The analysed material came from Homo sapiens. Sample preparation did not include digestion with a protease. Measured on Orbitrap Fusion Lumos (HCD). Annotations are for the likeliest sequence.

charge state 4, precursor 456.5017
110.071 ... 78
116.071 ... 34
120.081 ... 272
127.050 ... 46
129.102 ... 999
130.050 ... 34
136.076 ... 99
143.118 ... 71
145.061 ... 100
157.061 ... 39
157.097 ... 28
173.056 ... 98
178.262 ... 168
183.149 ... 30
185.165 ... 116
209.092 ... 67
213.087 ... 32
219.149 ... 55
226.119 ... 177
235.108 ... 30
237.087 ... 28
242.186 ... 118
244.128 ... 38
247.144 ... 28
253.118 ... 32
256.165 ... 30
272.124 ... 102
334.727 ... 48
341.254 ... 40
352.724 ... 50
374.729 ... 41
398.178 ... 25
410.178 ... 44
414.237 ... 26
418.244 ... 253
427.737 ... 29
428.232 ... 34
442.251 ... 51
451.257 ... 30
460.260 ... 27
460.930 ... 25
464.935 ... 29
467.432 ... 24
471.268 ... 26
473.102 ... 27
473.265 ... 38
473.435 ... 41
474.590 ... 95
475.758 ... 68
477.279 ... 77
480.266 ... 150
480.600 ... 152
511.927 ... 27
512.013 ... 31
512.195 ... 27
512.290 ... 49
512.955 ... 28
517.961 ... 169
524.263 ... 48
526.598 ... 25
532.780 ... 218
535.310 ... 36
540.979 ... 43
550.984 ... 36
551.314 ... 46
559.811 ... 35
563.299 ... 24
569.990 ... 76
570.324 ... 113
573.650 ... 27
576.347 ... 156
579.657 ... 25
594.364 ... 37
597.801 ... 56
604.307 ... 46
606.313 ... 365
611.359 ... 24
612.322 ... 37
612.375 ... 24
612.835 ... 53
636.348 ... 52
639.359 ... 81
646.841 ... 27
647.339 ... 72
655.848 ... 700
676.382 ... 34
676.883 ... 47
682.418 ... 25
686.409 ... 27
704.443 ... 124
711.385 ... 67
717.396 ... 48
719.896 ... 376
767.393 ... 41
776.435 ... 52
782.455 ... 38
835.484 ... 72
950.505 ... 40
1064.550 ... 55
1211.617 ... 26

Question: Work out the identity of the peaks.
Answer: 477.28 -> y4, 576.35 -> y5 +V, 704.44 -> y6 +K, 352.72 -> y6 2+, 835.48 -> y7 +M, 418.24 -> y7 2+, 950.51 -> y8 +D, 475.76 -> y8 2+, 1064.55 -> y9 +N, 532.78 -> y9 2+, 1211.62 -> y10 +F, 606.31 -> y10 2+, 655.85 -> y11 2+ +V, 719.90 -> y12 2+ +K, 480.27 -> y12 3+, 776.44 -> y13 2+ +I, 517.96 -> y13 3+, 550.98 -> y14 3+ +V, 569.99 -> y15 3+ +G, 173.06 -> b2 +DG, 272.12 -> b3 +V, 612.38 -> b6 +IKV, 524.26 -> y9-NH3 2+, 597.80 -> y10-NH3 2+, 646.84 -> y11-H2O 2+, 647.34 -> y11-NH3 2+, 711.39 -> y12-NH3 2+, 594.36 -> b6-H2O, 145.06 -> a2, 244.13 -> a3, 129.10 -> internal GV-CO, 157.10 -> internal GV, 219.15 -> internal VF-CO, 242.19 -> internal IK, 247.14 -> internal VF, 341.25 -> internal VIK, 120.08 -> immonium F, 480.60 -> y12 3+ 13C, 551.31 -> y14 3+ 13C, 570.32 -> y15 3+ 13C

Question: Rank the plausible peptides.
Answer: DGVIKVFNDMKVRKSS, high